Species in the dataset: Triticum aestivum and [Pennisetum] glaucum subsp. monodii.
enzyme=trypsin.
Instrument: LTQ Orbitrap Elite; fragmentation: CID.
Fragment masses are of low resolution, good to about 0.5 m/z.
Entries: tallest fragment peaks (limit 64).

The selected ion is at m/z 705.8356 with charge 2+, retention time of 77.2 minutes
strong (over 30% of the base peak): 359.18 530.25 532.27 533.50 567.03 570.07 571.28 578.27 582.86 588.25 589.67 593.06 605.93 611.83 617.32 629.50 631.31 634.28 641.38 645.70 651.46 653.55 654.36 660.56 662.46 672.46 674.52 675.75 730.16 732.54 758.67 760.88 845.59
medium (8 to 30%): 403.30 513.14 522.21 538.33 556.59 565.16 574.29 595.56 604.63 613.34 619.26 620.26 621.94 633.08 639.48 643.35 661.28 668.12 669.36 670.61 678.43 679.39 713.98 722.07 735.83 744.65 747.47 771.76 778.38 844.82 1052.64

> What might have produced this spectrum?
YTDWLDSK(carb)PSR [90%]

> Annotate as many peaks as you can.
y3 359.18
y4 530.25
y5 617.32
y6 732.54
y7 845.59
b8 1052.64
b5-H2O 661.28
a4 538.33

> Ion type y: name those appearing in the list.
y3, y4, y5, y6 and y7.

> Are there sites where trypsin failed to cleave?
Count: 0.

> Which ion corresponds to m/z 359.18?
m/z 359.18 is due to y3, that is, the last 3 residues (PSR), charge 1+.